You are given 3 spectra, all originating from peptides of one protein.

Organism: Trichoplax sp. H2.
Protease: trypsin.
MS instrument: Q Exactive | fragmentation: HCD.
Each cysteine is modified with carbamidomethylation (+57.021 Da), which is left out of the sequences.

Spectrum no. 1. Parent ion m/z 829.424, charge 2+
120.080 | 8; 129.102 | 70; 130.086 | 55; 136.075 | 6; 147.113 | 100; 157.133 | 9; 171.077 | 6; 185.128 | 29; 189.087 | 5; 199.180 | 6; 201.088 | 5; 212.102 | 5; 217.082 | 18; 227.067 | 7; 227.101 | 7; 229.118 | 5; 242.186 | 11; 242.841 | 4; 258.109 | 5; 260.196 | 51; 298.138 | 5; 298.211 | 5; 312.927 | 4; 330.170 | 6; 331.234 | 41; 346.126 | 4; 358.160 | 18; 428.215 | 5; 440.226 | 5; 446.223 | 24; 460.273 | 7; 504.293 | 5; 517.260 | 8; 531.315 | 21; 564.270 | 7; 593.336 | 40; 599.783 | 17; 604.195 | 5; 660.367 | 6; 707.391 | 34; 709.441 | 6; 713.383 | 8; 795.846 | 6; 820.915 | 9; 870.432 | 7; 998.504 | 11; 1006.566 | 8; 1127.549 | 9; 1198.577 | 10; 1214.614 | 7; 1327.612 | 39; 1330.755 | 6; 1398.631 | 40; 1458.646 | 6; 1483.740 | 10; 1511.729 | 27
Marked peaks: 147.113 y1 +K; 260.196 y2 +L; 331.234 y3 +A; 460.273 y4 +E; 531.315 y5 +A; 660.367 y6 +E; 593.336 y10²⁺; 707.391 y12²⁺ +LD; 358.160 b3 +[+42.0106]-SDL; 870.432 b7; 998.504 b8 +Q; 1127.549 b9 +E; 564.270 b9²⁺; 1198.577 b10 +A; 599.783 b10²⁺; 1327.612 b11 +E; 1398.631 b12 +A; 1511.729 b13 +L; 129.102 y1-H2O; 130.086 y1-NH3; 242.186 y2-H2O; 227.067 b2-H2O; 217.082 a2; 330.170 a3; 1483.740 a13; 820.915 p-NH3²⁺; 157.133 int AL-CO; 185.128 int AL; 201.088 int EA; 229.118 int DL; 258.109 int QE
What it could be:
  [+42.0106]-SDLDQLRQEAEALK, 99%

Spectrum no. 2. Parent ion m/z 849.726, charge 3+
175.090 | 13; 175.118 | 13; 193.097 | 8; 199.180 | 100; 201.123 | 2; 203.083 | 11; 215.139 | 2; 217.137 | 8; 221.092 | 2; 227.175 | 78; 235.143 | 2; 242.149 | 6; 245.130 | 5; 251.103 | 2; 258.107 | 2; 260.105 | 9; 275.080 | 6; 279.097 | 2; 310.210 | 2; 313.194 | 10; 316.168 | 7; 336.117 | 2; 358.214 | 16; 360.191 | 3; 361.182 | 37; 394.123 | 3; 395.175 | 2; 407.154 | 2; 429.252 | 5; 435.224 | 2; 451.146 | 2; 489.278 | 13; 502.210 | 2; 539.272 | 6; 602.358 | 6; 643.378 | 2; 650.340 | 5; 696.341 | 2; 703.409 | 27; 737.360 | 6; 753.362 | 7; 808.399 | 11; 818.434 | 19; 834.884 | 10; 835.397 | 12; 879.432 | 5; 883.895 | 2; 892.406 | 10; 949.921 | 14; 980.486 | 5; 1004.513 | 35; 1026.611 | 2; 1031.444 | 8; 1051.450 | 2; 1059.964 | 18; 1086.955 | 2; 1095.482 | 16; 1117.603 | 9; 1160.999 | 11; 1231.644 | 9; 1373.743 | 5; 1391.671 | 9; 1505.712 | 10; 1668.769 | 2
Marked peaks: 175.118 y1 +R; 361.182 y3 +GE; 489.278 y4 +K; 602.358 y5 +L; 703.409 y6 +T; 818.434 y7 +D; 1004.513 y8 +W; 1117.603 y9 +I; 1231.644 y10 +N; 1391.671 y11 +C; 696.341 y11²⁺; 1505.712 y12 +N; 753.362 y12²⁺; 1668.769 y13 +Y; 834.884 y13²⁺; 892.406 y14²⁺ +D; 949.921 y15²⁺ +D; 1031.444 y16²⁺ +Y; 1059.964 y17²⁺ +G; 1095.482 y18²⁺ +A; 1160.999 y19²⁺ +M; 227.175 b2 +LL; 358.214 b3 +M; 429.252 b4 +A; 883.895 y14-NH3²⁺; 1051.450 y17-NH3²⁺; 1086.955 y18-NH3²⁺; 199.180 a2; 175.090 int MA-CO; 193.097 int GY-CO; 203.083 int MA; 215.139 int TL; 217.137 int LM-CO; 221.092 int GY; 245.130 int LM; 251.103 int YD-CO; 260.105 int MAG; 275.080 int NC; 279.097 int YD; 316.168 int LMA; 336.117 int GYD; 394.123 int YDD; 407.154 int AGYD; 451.146 int GYDD; 502.210 int NCNI
What it could be:
  LLMAGYDDYNCNIWDTLKGER, 99%

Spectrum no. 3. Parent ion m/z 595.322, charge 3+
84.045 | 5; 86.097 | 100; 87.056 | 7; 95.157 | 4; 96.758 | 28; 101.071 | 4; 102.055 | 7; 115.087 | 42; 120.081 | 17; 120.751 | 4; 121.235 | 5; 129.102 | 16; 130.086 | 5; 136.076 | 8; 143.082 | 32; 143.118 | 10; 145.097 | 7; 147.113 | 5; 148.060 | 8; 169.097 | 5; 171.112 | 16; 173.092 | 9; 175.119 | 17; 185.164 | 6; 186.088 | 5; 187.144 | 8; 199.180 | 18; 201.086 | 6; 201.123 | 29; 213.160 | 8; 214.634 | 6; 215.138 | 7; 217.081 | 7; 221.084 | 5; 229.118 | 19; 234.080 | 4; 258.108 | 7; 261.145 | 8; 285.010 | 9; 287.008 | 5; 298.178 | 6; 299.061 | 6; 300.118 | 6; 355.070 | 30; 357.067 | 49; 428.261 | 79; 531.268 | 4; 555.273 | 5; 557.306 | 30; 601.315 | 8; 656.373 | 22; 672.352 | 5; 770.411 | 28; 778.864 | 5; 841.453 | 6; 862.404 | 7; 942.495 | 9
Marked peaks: 175.119 y1 +R; 428.261 y4 +PVG; 214.634 y4²⁺; 557.306 y5 +E; 656.373 y6 +V; 770.411 y7 +N; 841.453 y8 +A; 942.495 y9 +T; 143.082 b2 +AA; 258.108 b3 +D; 672.352 b7; 555.273 b6-H2O; 115.087 a2; 143.118 int VA-CO; 145.097 int TA-CO; 171.112 int VA; 173.092 int TA; 185.164 int LV-CO; 186.088 int AN; 187.144 int TL-CO; 201.123 int VT; 213.160 int LV; 215.138 int TL; 217.081 int DT; 229.118 int VE; 84.045 imm E-H2O; 86.097 imm L/I; 87.056 imm N; 102.055 imm E
What it could be:
  AADTTLVAVTANVEPVGR, 99%

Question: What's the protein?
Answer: G protein beta 1 subunit (TRIADDRAFT_64010, B3RZG6, Trichoplax adhaerens).

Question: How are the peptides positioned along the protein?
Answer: SDLDQLRQEAEALK (2-15), AADTTLVAVTANVEPVGR (25-42), LLMAGYDDYNCNIWDTLKGER (285-305).

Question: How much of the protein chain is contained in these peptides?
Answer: Out of 341 residues, 53; that is 16%.